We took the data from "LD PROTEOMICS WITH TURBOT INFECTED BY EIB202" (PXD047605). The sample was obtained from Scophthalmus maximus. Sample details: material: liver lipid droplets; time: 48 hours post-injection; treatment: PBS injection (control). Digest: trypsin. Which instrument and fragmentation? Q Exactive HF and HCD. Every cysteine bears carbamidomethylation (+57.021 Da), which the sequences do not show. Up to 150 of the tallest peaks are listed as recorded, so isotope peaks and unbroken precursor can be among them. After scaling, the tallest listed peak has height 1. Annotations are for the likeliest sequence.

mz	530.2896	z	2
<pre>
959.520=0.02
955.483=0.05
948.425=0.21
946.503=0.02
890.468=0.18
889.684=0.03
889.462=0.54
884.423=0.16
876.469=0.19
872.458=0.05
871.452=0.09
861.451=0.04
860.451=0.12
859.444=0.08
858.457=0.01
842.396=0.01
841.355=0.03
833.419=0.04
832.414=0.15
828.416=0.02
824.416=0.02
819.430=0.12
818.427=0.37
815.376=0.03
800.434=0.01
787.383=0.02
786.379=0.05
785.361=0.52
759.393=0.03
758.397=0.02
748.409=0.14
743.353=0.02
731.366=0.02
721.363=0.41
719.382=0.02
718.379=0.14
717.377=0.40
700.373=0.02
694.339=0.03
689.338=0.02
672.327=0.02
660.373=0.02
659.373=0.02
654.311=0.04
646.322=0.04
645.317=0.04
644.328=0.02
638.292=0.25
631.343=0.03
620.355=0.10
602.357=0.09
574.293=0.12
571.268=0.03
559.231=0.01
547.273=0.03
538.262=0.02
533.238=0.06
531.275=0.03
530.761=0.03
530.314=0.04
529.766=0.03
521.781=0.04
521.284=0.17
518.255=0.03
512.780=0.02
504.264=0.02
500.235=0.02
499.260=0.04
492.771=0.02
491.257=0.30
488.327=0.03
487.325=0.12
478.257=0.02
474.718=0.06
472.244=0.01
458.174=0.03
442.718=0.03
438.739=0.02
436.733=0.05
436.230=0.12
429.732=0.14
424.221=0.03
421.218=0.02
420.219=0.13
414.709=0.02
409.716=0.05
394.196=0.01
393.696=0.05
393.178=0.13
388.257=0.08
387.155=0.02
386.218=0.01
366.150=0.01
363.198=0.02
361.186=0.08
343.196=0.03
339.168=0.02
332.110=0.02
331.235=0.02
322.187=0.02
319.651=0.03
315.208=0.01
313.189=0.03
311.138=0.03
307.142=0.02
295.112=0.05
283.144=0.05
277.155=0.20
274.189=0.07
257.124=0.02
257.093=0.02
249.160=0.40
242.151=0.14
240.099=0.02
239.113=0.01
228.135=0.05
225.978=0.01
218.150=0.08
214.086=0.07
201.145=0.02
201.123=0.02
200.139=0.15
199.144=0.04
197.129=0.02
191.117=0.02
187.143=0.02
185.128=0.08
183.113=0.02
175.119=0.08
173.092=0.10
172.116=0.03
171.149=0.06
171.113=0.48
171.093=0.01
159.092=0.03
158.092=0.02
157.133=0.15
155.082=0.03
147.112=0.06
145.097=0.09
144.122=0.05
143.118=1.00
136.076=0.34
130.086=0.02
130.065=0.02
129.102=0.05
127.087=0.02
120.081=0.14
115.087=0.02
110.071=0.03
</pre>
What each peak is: y1 +K at 147.112, y2 +A at 218.150, y3 +I at 331.235, y4 +G at 388.257, y5 +V at 487.325, y6 +D at 602.357, y7 +N[Deamidated] at 717.377, y8 +T at 818.427, y8^2 at 409.716, y9 +A at 889.462, b2 +GI at 171.113, b3 +A at 242.151, b4 +T at 343.196, b7 +N[Deamidated]DV at 672.327, y1-18 at 129.102, y1-17 at 130.086, y2-18 at 200.139, y2-17 at 201.123, y9-18 at 871.452, y9-18^2 at 436.230, y10-18^2 at 492.771, b7-18 at 654.311, b9-18 at 824.416, a2 at 143.118, a7 at 644.328, prec-18^2 at 521.284, int. TN[Deamidated]D at 332.110, a2 M+1 at 144.122, b2 M+1 at 172.116, y2-18 M+1 at 201.145, y9-18^2 M+1 at 436.733, y5 M+1 at 488.327, prec-18^2 M+1 at 521.781, y7 M+1 at 718.379, y7 M+2 at 719.382, y8 M+1 at 819.430, y9-18 M+1 at 872.458, y9 M+1 at 890.468
Candidate: GIATN[Deamidated]DVGIAK, 0.99
Mods: deamidation on N5; Intensity explained: 41%; Bond coverage: 9 of 10; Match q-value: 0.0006; Neutral mass: 1058.565 Da